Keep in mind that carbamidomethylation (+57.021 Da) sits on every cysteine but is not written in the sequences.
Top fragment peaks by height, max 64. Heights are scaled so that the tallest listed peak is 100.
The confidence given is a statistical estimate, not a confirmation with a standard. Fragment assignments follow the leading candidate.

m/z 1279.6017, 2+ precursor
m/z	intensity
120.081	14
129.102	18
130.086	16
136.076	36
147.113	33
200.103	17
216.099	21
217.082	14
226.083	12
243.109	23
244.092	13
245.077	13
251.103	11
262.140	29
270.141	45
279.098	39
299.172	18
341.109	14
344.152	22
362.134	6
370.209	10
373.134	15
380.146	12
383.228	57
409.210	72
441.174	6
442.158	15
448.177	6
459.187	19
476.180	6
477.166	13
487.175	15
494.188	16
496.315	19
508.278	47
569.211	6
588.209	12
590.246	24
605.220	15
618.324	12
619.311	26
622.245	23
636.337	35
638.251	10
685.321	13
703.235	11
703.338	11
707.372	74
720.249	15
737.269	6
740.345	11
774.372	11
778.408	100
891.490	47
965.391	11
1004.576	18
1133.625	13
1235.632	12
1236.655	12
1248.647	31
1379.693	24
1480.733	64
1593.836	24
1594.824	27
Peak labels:
ion	m/z
y1	147.11
y2	262.14
y3	409.21
y4	508.28
y5	636.34
y6	707.37
y7	778.41
y8	891.49
y9	1004.58
y10	1133.63
y11	1248.65
y12	1379.69
y13	1480.73
y14	1593.84
b2	279.10
b3	380.15
b4	494.19
b5	622.25
b6	737.27
b8	965.39
y1-H2O	129.10
y1-NH3	130.09
y5-H2O	618.32
y5-NH3	619.31
b3-H2O	362.13
b4-H2O	476.18
b4-NH3	477.17
b5-NH3	605.22
b6-NH3	720.25
a2	251.10
internal AQ	200.10
internal TN	216.10
internal DT	217.08
internal NQ	243.11
internal QD	244.09
internal DE	245.08
internal AQV	299.17
internal AAQV	370.21
internal QDE	373.13
internal DTNQ	459.19
internal NQDE	487.18
Imm-F	120.08
Imm-Y	136.08
Best hit: YDTNQDEVLTMDEIIAAQVFDK
Certainty: 0.99
Chemical formula: C111H172N26O41S | Mass error: -0.2 ppm | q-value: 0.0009 | Source protein: Glucosidase 2 subunit beta (LOC118269710, A0A2H1VSG9) | Order taken from the database: Y1-D2, E7-V8

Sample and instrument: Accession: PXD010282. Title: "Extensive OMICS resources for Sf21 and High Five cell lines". Organisms in this study: Spodoptera frugiperda and Trichoplusia ni. Conditions of this sample: strain: Sf21; material: cells; extract: tryptic peptides, high pH reversed-phase prefractionated; method: MaxQuant Andromeda peak list, HCD FTMS. Cleavage enzyme: trypsin. Peaks come from MaxQuant's processed lists, in which most multiply charged fragments are given as 1+.